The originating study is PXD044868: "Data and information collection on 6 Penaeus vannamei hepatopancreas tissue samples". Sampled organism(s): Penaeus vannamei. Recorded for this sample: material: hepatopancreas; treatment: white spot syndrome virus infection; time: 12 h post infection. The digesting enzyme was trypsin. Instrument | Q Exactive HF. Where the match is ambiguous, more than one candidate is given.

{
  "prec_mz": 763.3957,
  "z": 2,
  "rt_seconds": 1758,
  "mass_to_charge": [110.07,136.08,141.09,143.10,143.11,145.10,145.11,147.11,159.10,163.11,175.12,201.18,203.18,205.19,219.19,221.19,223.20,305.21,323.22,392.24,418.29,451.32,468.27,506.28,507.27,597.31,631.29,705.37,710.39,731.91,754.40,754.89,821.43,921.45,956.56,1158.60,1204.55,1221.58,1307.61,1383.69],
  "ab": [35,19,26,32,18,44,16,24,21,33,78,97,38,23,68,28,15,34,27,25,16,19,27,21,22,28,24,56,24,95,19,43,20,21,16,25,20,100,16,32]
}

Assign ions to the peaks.
175.12 = y1; 392.24 = b1; 506.28 = b2; 705.37 = y6; 754.40 = precursor-H2O++; 754.89 = precursor-NH3++; 821.43 = b5; 921.45 = y8

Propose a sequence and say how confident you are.
[+304.2054]-SNVTDNMTIAR, 0.99

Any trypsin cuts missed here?
None.

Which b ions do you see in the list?
b1, b2 and b5.